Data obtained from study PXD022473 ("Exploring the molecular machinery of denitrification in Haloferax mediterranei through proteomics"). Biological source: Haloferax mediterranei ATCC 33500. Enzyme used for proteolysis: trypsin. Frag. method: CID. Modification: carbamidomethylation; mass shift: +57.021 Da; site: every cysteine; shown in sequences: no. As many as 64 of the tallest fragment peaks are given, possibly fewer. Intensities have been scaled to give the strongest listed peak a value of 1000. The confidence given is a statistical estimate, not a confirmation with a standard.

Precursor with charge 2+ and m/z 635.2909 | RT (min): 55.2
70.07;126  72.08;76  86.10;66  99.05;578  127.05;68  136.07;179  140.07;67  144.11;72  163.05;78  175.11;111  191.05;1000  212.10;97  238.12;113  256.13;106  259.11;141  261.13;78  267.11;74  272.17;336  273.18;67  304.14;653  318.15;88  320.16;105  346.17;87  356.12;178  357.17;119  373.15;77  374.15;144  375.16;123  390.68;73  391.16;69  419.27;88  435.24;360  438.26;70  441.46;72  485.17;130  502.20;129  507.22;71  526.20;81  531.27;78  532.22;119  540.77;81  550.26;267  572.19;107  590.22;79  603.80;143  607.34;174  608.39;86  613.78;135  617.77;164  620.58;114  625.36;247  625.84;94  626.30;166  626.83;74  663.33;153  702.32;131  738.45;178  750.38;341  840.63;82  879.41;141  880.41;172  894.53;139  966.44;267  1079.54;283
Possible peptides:
  (+43.01)-M(+15.99)LSESIDYPR (prob. 90%)
Mods: carbamylation on the N-terminus and oxidation on M1
Formula: C53H84N14O20S
Monoisotopic mass: 1268.5707 Da
Mass error: -2.7 ppm
Intensity explained: 47%
Bonds covered: 7 of 9
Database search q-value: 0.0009
Protein: DUF4013 domain-containing protein (HFX_2876, I3R8I6)
Position in protein: 1-10
Protein's organism: Haloferax mediterranei
Residues whose order the peaks leave open: S5-I6, P9-R10
Fragment ions: 70.07 imm P, 86.10 imm L/I, 136.07 imm Y, 163.05 a1, 191.05 b1, 272.17 y2, 304.14 b2, 373.15 b3-18, 391.16 b3, 435.24 y3, 502.20 b4-18, 531.27 y9-18(2+), 550.26 y4, 626.30 precursor-18(2+), 702.32 b6-18, 750.38 y6, 879.41 y7, 966.44 y8, 1079.54 y9